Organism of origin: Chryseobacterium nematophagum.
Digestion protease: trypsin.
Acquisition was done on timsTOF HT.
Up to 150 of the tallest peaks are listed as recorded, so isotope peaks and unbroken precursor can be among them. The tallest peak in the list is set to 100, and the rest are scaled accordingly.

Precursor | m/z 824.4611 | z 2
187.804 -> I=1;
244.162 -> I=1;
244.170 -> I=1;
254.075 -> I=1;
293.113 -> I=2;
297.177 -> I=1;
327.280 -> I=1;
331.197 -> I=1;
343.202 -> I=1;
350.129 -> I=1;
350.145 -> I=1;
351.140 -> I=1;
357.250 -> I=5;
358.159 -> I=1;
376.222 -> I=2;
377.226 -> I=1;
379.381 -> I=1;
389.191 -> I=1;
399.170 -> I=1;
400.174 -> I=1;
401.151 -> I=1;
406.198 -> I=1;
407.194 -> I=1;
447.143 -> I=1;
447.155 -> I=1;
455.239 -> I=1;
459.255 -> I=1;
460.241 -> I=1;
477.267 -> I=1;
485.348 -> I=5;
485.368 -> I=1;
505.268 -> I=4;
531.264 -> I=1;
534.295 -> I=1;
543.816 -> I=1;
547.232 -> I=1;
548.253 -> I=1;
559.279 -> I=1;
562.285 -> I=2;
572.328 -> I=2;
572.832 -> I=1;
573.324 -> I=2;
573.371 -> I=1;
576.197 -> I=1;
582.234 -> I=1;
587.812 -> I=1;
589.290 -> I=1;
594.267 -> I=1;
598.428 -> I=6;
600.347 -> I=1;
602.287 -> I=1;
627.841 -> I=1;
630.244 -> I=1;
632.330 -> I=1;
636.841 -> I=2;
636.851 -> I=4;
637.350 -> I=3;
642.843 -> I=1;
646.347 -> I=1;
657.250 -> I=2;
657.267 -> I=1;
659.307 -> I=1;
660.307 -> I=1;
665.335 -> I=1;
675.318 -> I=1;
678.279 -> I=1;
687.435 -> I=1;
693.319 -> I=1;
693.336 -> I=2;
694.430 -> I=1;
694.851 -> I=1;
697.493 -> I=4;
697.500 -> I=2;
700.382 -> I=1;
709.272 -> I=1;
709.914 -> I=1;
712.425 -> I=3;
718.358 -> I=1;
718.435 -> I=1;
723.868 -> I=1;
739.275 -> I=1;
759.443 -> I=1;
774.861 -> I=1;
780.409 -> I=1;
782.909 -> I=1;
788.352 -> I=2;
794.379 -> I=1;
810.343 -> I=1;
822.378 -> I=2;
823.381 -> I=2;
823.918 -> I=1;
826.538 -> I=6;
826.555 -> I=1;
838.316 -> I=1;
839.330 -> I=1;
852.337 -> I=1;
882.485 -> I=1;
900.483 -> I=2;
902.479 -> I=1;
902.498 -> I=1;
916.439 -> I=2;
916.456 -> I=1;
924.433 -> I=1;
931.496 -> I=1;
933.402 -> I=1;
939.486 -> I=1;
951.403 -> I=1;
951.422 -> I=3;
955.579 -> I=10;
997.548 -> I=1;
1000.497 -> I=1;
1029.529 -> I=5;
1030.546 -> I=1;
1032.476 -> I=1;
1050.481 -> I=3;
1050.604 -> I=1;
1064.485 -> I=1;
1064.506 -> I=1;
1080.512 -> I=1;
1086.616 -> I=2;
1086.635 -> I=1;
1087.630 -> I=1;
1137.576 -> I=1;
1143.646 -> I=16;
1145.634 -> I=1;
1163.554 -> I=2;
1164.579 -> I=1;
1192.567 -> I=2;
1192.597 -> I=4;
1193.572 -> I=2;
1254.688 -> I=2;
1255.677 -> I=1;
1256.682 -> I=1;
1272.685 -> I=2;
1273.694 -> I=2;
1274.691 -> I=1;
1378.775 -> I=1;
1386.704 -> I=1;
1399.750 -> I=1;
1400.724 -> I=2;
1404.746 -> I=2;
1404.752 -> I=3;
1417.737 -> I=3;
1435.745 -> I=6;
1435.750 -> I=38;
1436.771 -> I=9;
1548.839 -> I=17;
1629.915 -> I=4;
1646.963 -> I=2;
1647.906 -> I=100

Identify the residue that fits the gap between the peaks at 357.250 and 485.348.
The distance between the peaks is 128.098, which fits the residue mass of lysine (K), 128.095.

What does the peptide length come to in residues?
Residues: 14.

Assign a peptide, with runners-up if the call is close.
{"VLYEGMEEVLKLPK": "high"}

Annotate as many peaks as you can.
y2	244.162
y3	357.250
y4	485.348
y5	598.428
y6	697.500
y7	826.538
y8	955.579
y9	1086.616
y9++	543.816
y10	1143.646
y10++	572.328
y11	1272.685
y11++	636.851
y12	1435.750
y13	1548.839
b3	376.222
b4	505.268
b5	562.285
b6	693.319
b7	822.378
b8	951.422
b9	1050.481
b10	1163.554
b12	1404.746
y11-H2O	1254.688
y11-H2O++	627.841
y12-H2O	1417.737
b6-H2O	675.318
b8-H2O	933.402
b9-H2O	1032.476
a5	534.295
a6	665.335
a7	794.379
p	1647.906
internal YE	293.113
internal EEV	358.159
internal LYE	406.198
internal EGME	447.155
b3 isotope	377.226
y10++ isotope	572.832
y11++ isotope	637.350
b7 isotope	823.381
y11 isotope	1273.694
y11 2nd isotope	1274.691

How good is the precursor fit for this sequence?
The m/z calculates to 824.4549, so the error is +7.5 ppm.

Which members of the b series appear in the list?
b3, b4, b5, b6, b7, b8, b9, b10 and b12.

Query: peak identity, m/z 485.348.
Assignment for m/z 485.348: y4, i.e. the last 4 residues (KLPK), charge 1+.

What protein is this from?
N5-carboxyaminoimidazole ribonucleotide synthase (purK, A0A3M7LAE3), residues 311 to 324.